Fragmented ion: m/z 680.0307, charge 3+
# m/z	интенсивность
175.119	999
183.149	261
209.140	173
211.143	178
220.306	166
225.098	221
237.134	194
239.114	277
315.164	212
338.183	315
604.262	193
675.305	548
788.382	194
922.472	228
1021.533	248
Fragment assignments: 175.12 (y1); 604.26 (y5); 675.31 (y6); 788.38 (y7); 239.11 (b2); 183.15 (int PI-CO); 211.14 (int PI)
ID: THTTQKVPIMLIAGEQDR (prob. 80%) / THTTQKVPLMLIAGEQDR (prob. 10%)
Neutral mass: 2037.070 Da

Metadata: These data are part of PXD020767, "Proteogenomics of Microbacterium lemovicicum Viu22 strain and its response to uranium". This sample is of Microbacterium sp. LEw-1055 origin. Proteins were subjected to digestion with trypsin. Which instrument? Q Exactive HF.